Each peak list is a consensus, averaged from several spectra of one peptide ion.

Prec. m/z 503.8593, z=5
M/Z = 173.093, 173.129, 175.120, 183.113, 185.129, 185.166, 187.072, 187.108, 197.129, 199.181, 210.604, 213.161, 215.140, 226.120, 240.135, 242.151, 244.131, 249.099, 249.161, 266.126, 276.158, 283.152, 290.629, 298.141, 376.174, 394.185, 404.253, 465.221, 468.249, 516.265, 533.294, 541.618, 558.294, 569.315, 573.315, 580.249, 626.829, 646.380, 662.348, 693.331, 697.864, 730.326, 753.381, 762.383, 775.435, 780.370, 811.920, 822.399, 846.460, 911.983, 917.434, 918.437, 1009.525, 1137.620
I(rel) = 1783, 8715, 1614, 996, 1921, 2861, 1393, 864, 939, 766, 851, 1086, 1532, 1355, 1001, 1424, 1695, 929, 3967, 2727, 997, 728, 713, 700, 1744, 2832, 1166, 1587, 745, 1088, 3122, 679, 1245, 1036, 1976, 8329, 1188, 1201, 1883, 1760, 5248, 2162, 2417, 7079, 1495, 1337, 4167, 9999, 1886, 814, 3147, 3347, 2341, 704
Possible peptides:
* HQQADLSLVEAADKYAELEKEK 99%
Modified residues: none; Chemical formula: C109H175N29O39; Theoretical neutral mass: 2514.2602 Da; Matched intensity: 57%; Bond coverage: 19 of 21; Source protein: Uncharacterized protein YibL (yibL, P0ADK8); Position in protein: 21-42; Organism: Escherichia coli; Order taken from the database: H1-Q2, E21-K22
Ion assignments: 185.17 internal-LV-CO | 187.07 internal-AD | 213.16 internal-LV | 244.13 internal-DK | 249.10 b2-NH3 | 266.13 b2 | 276.16 y2 | 290.63 b5 2+ | 376.17 b3-H2O | 394.19 b3 | 404.25 y3 | 465.22 b4 | 516.27 y4-NH3 | 533.29 y4 | 541.62 y14 3+ | 569.32 y9 2+ | 580.25 b5 | 626.83 y10 2+ | 646.38 y5 | 662.35 y11 2+ | 693.33 b6 | 697.86 y12 2+ | 753.38 y13-H2O 2+ | 762.38 y13 2+ | 775.44 y6 | 780.37 b7 | 811.92 y14 2+ | 846.46 y7 | 911.98 y16 2+ | 1009.53 y8 | 1137.62 y9

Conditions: Sampled organism(s): Escherichia coli. Fragmentation used: HCD.